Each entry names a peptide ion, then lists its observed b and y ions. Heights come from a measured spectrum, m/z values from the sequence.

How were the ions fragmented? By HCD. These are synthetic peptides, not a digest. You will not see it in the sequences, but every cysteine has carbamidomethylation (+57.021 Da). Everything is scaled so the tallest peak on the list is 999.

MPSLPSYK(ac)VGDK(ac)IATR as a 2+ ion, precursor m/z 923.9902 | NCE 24
175.119[20] <y1> / 229.101[60] <b2> / 316.133[90] <b3>
347.204[60] <y3> / 429.217[260] <b4> / 460.288[20] <y4>
613.301[30] <b6> / 617.843[10] <y10^2> / 630.393[80] <y5>
709.886[699] <y12^2> / 745.420[20] <y6> / 766.428[120] <y13^2>
776.365[40] <b7> / 802.442[210] <y7> / 809.944[40] <y14^2>
858.470[230] <y15^2> / 901.510[150] <y8> / 946.470[50] <b8>
1045.539[60] <b9> / 1071.616[120] <y9> / 1217.587[30] <b11>
1234.679[60] <y10> / 1321.711[70] <y11> / 1387.693[20] <b12>
1418.764[999] <y12> / 1500.777[20] <b13> / 1531.848[30] <y13>
1618.880[60] <y14>

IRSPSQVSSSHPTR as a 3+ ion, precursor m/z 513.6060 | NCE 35
175.119[200] <y1> / 255.643[150] <y4^2> / 271.158[50] <b5^2>
335.188[80] <b6^2> / 357.224[50] <b3> / 373.219[869] <y3>
386.191[50] <y7^2> / 510.278[300] <y4> / 541.309[370] <b5>
597.310[210] <y5> / 669.368[869] <b6> / 684.342[430] <y6>
768.436[60] <b7> / 771.374[999] <y7> / 855.468[50] <b8>
870.443[220] <y8> / 1029.532[150] <b10>

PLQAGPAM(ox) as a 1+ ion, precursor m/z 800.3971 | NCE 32
166.053[250] <y1> / 211.144[230] <b2> / 237.090[130] <y2>
334.143[999] <y3> / 339.203[999] <b3> / 391.165[929] <y4>
410.240[350] <b4> / 462.202[440] <y5> / 467.261[210] <b5>
564.314[50] <b6> / 590.260[100] <y6> / 635.351[140] <b7>
703.344[30] <y7>

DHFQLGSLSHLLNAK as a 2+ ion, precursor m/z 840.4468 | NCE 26
218.150[100] <y2> / 253.093[999] <b2> / 332.193[300] <y3>
400.162[500] <b3> / 445.277[100] <y4> / 528.220[500] <b4>
558.361[200] <y5> / 641.304[500] <b5> / 695.420[200] <y6>
698.326[100] <b6> / 714.404[300] <y13^2> / 767.394[300] <b14^2>
782.452[200] <y7> / 782.933[599] <y14^2> / 895.536[200] <y8>
982.568[200] <y9> / 1039.589[799] <y10> / 1152.674[400] <y11>
1280.732[400] <y12> / 1348.701[100] <b12> / 1427.801[300] <y13>